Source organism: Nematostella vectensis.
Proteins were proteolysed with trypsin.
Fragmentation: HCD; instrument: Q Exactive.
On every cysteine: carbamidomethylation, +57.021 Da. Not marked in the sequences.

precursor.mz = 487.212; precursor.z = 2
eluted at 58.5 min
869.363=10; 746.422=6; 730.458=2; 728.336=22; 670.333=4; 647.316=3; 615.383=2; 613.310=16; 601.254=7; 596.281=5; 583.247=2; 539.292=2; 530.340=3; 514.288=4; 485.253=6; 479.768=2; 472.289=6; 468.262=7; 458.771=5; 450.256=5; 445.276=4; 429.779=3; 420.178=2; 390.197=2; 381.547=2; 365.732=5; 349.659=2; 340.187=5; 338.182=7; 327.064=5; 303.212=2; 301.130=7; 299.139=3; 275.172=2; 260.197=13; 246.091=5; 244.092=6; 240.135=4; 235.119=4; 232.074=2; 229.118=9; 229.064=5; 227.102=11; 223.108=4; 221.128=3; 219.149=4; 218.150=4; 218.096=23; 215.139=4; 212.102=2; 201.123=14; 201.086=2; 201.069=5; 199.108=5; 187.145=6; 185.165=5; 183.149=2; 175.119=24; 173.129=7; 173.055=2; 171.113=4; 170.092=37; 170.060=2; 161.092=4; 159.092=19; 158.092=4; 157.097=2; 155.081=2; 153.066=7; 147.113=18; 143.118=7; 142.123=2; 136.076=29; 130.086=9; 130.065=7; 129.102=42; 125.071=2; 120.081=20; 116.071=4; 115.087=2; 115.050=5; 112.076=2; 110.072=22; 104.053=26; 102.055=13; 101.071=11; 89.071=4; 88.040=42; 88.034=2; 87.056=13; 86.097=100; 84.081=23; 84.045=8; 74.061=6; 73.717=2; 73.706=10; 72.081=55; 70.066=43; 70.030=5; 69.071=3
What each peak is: 175.12 (y1 +R) | 338.18 (y2 +Y) | 485.25 (y3 +F) | 613.31 (y4 +Q) | 728.34 (y5 +D) | 246.09 (b2 +NM) | 158.09 (y1-NH3) | 596.28 (y4-NH3) | 229.06 (b2-NH3) | 87.06 (a1) | 218.10 (a2) | 84.05 (imm Q-NH3) | 88.04 (imm D) | 101.07 (imm Q) | 104.05 (imm M) | 120.08 (imm F) | 136.08 (imm Y)
Sequence: NMDQFYR, 99%
Modifications: none; Formula: C42H60N12O13S; Monoisotopic mass: 972.4124 Da; Cleavages seen: 5 of 6; Protein: Eukaryotic translation initiation factor 5 (NEMVEDRAFT_v1g99103, A7RZU8); Protein's organism: Nematostella vectensis; Observed mass: 972.409 Da